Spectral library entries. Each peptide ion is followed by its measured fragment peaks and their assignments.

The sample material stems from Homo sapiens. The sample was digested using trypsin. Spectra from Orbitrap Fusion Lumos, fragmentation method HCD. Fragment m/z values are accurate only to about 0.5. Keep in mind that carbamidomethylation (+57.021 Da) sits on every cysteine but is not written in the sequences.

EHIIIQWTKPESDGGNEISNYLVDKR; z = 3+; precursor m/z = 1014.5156
#1 175.12: 16 (y1)
#2 221.15: 11
#3 227.11: 15
#4 230.13: 10
#5 242.16: 9
#6 249.09: 42 (b2-H2O)
#7 250.09: 11
#8 258.04: 10
#9 262.08: 12
#10 267.07: 83 (b2)
#11 268.10: 10
#12 303.21: 76 (y2)
#13 304.20: 13
#14 315.14: 8
#15 355.17: 9
#16 356.15: 8
#17 362.19: 32 (b3-H2O)
#18 380.19: 100 (b3)
#19 381.11: 23 (b3 isotope)
#20 392.20: 8
#21 416.23: 11
#22 418.25: 13 (y3)
#23 428.16: 9
#24 429.17: 8
#25 447.26: 8
#26 475.28: 20 (b4-H2O)
#27 493.26: 44 (b4)
#28 494.26: 16 (b4 isotope)
#29 517.32: 8 (y4)
#30 541.23: 7
#31 560.31: 7
#32 571.21: 17
#33 572.26: 7
#34 588.31: 9 (b5-H2O)
#35 606.33: 20 (b5)
#36 630.32: 12 (y5)
#37 685.33: 8
#38 733.16: 9 (y13(2+))
#39 734.34: 18 (b6)
#40 735.33: 9 (b6 isotope)
#41 755.44: 7
#42 786.35: 7
#43 793.49: 7 (y6)
#44 844.33: 7
#45 893.42: 7
#46 902.51: 7 (b7-H2O)
#47 907.46: 12 (y7)
#48 908.49: 7 (y7 isotope)
#49 920.42: 9 (b7)
#50 924.67: 13
#51 947.14: 41 (y17(2+))
#52 948.04: 16
#53 950.42: 13
#54 951.37: 8
#55 968.40: 8 (b17(2+))
#56 994.56: 46 (y8)
#57 995.52: 26 (y8 isotope)
#58 996.57: 15
#59 997.50: 7
#60 1002.91: 10
#61 1003.65: 8 (b8-H2O)
#62 1005.57: 10
#63 1008.69: 16 (precursor-H2O(3+))
#64 1009.39: 12
#65 1011.21: 23 (y18(2+))
#66 1012.19: 7
#67 1053.21: 7
#68 1061.67: 22 (y19(2+))
#69 1062.65: 11
#70 1101.64: 8
#71 1102.59: 8
#72 1107.59: 26 (y9)
#73 1108.60: 11 (y9 isotope)
#74 1146.61: 12
#75 1154.78: 39 (y20(2+))
#76 1155.66: 23
#77 1201.60: 12
#78 1202.46: 7
#79 1209.80: 19 (y21-H2O(2+))
#80 1210.63: 37
#81 1218.85: 27 (y21(2+))
#82 1219.69: 18
#83 1236.57: 10 (y10)
#84 1266.84: 13
#85 1275.36: 53 (y22(2+))
#86 1276.19: 32
#87 1322.92: 10
#88 1323.79: 15
#89 1331.86: 48 (y23(2+))
#90 1332.67: 31
#91 1380.28: 9
#92 1388.48: 33 (y24(2+))
#93 1389.30: 29
#94 1464.66: 22 (y13)
#95 1465.67: 17 (y13 isotope)
#96 1666.65: 7 (y15)
#97 1667.73: 7 (y15 isotope)
#98 1892.78: 24 (y17)
#99 1893.74: 28 (y17 isotope)
#100 1894.80: 13
Certainty: very strong, 99%

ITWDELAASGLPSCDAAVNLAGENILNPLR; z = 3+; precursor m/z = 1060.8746
#1 175.06: 36 (y1)
#2 258.18: 16
#3 299.17: 17
#4 327.16: 18
#5 329.06: 19
#6 358.11: 23
#7 385.24: 96 (y3)
#8 386.21: 29 (y3 isotope)
#9 430.15: 16
#10 460.03: 36
#11 461.01: 19
#12 467.77: 15
#13 482.12: 30 (y4-NH3)
#14 499.10: 72 (y4)
#15 500.25: 22 (y4 isotope)
#16 503.21: 17
#17 509.34: 23
#18 513.21: 16 (y9(2+))
#19 519.93: 19
#20 531.25: 21
#21 531.95: 23
#22 533.01: 15
#23 549.74: 15
#24 557.15: 15
#25 584.12: 22
#26 585.26: 15
#27 602.21: 21
#28 612.28: 31 (y5)
#29 613.35: 17
#30 640.17: 16
#31 649.51: 19
#32 673.26: 20
#33 686.36: 17
#34 698.24: 22
#35 714.18: 15
#36 727.25: 15
#37 757.11: 17
#38 758.17: 18 (b6)
#39 770.22: 38
#40 787.55: 21
#41 799.23: 22
#42 833.39: 18
#43 839.33: 22 (y7)
#44 840.40: 25 (y16(2+))
#45 859.22: 18
#46 871.51: 17
#47 884.36: 15
#48 901.38: 16
#49 923.64: 16
#50 928.32: 21
#51 929.30: 17
#52 930.29: 16
#53 941.36: 16
#54 968.38: 31 (y8)
#55 969.29: 17 (y8 isotope)
#56 970.59: 29
#57 1008.41: 17 (y9-NH3)
#58 1012.51: 28 (y19(2+))
#59 1025.46: 83 (y9)
#60 1026.47: 74
#61 1027.44: 35
#62 1028.65: 19
#63 1030.44: 17
#64 1044.31: 35 (b10)
#65 1047.37: 20
#66 1066.25: 15
#67 1068.91: 17 (y20(2+))
#68 1096.52: 78 (y10)
#69 1097.55: 64
#70 1098.55: 42
#71 1099.62: 24
#72 1107.51: 21
#73 1120.47: 15
#74 1141.53: 19 (y22(2+))
#75 1142.66: 18
#76 1157.46: 18 (b11)
#77 1176.54: 21 (y23(2+))
#78 1185.35: 24
#79 1196.72: 15
#80 1202.41: 27
#81 1209.58: 56 (y11)
#82 1210.47: 47 (y11 isotope)
#83 1213.25: 15
#84 1252.60: 15
#85 1306.55: 23
#86 1307.48: 15
#87 1314.36: 20
#88 1323.68: 96 (y12)
#89 1324.63: 100
#90 1325.56: 37
#91 1335.32: 21
#92 1336.51: 21
#93 1338.98: 15
#94 1377.58: 17
#95 1394.25: 25
#96 1423.81: 18
#97 1424.79: 28
#98 1445.39: 18
#99 1472.47: 26
#100 1493.86: 17 (y14)
Certainty: very strong, 99%

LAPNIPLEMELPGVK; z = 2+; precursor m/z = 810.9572
#1 157.12: 3 (a2)
#2 167.14: 1
#3 183.12: 2
#4 184.07: 4
#5 185.12: 3 (b2)
#6 200.11: 2
#7 212.11: 69
#8 213.13: 5
#9 228.23: 1
#10 229.14: 4 (y2-NH3)
#11 246.17: 1
#12 254.02: 2
#13 280.17: 3
#14 283.10: 2
#15 297.22: 9
#16 298.17: 2
#17 303.13: 1
#18 307.22: 1
#19 325.17: 34
#20 326.15: 5
#21 340.19: 3
#22 341.21: 1
#23 351.07: 2
#24 368.18: 5 (a4)
#25 393.06: 1
#26 396.15: 8 (b4)
#27 397.14: 2 (b4 isotope)
#28 400.24: 26 (y4)
#29 401.23: 4 (y4 isotope)
#30 410.30: 1
#31 422.20: 2
#32 438.26: 3
#33 464.23: 3
#34 471.23: 2
#35 481.27: 4 (a5)
#36 482.23: 1
#37 492.25: 3 (b5-NH3)
#38 509.29: 6 (b5)
#39 510.18: 1 (b5 isotope)
#40 513.33: 6 (y5)
#41 514.28: 1 (y5 isotope)
#42 556.85: 7 (y10(2+))
#43 557.49: 1
#44 582.32: 2
#45 600.22: 5
#46 601.29: 2
#47 613.27: 2 (y11(2+))
#48 614.03: 1
#49 616.30: 1
#50 642.37: 3 (y6)
#51 685.35: 2
#52 695.28: 1
#53 713.37: 9
#54 714.31: 2
#55 719.11: 12 (y13(2+))
#56 754.60: 1
#57 773.35: 5 (y7)
#58 774.37: 2 (y7 isotope)
#59 776.52: 2
#60 867.43: 1
#61 884.55: 1
#62 902.45: 4 (y8)
#63 903.40: 2 (y8 isotope)
#64 924.42: 1
#65 966.47: 5
#66 967.44: 1
#67 1011.60: 1
#68 1015.52: 5 (y9)
#69 1016.60: 2 (y9 isotope)
#70 1037.37: 2
#71 1038.46: 1
#72 1094.49: 1
#73 1112.58: 100 (y10)
#74 1113.57: 62 (y10 isotope)
#75 1115.09: 1
#76 1120.78: 2
#77 1184.76: 1
#78 1225.61: 6 (y11)
#79 1226.61: 5 (y11 isotope)
#80 1339.68: 3 (y12)
#81 1340.71: 2 (y12 isotope)
#82 1436.70: 3 (y13)
#83 1437.76: 3 (y13 isotope)
Certainty: very strong, 99%

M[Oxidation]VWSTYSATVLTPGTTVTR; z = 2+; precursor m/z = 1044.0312
#1 159.03: 21 (imm(W))
#2 169.09: 14
#3 175.08: 19 (y1)
#4 185.94: 14
#5 201.02: 16
#6 217.04: 24
#7 219.01: 49 (a2)
#8 226.96: 25
#9 245.12: 26
#10 247.08: 24 (b2)
#11 256.07: 14
#12 339.18: 16
#13 357.02: 19
#14 369.20: 21
#15 373.22: 14
#16 375.09: 22 (y3)
#17 391.11: 16
#18 393.18: 23
#19 433.19: 44 (b3)
#20 434.12: 28
#21 438.11: 20
#22 456.19: 19
#23 464.28: 26
#24 477.27: 14
#25 484.20: 14
#26 499.15: 14
#27 502.19: 14 (b4-H2O)
#28 540.09: 14
#29 557.10: 14
#30 585.28: 19
#31 593.31: 24 (a5)
#32 627.16: 23
#33 644.16: 14
#34 715.23: 16
#35 722.23: 14
#36 731.33: 97 (y7)
#37 732.36: 55 (y7 isotope)
#38 745.31: 17
#39 756.23: 19 (a6)
#40 757.51: 14
#41 762.30: 16
#42 785.32: 15
#43 788.23: 19
#44 832.33: 43 (y8)
#45 833.43: 35
#46 834.38: 14
#47 843.59: 22
#48 870.33: 27
#49 876.35: 14
#50 887.07: 16
#51 896.60: 16
#52 901.27: 16
#53 924.37: 14 (b8-H2O)
#54 945.47: 100 (y9)
#55 946.46: 56 (y9 isotope)
#56 947.51: 23
#57 959.96: 14
#58 971.50: 14
#59 972.25: 26
#60 984.49: 14
#61 1005.43: 13
#62 1008.45: 17
#63 1013.72: 15
#64 1026.41: 28
#65 1031.29: 26
#66 1057.58: 16
#67 1058.55: 19
#68 1086.47: 20
#69 1106.32: 20
#70 1107.38: 19
#71 1110.83: 15
#72 1142.57: 14 (b10)
#73 1143.46: 27
#74 1145.66: 47 (y11)
#75 1146.70: 59
#76 1147.71: 31
#77 1176.38: 15
#78 1192.61: 15
#79 1200.40: 14
#80 1216.66: 50 (y12)
#81 1217.69: 52
#82 1218.74: 17
#83 1257.43: 18
#84 1286.67: 15 (y13-NH3)
#85 1303.64: 77 (y13)
#86 1304.73: 58 (y13 isotope)
#87 1305.65: 33
#88 1344.61: 36
#89 1376.75: 14
#90 1459.56: 28
#91 1460.66: 15
#92 1466.65: 43 (y14)
#93 1467.69: 48 (y14 isotope)
#94 1468.64: 17
#95 1567.74: 14 (y15)
#96 1568.89: 32
#97 1588.54: 15
#98 1654.82: 21 (y16)
#99 1655.71: 18 (y16 isotope)
#100 1841.87: 15
Certainty: very strong, 99%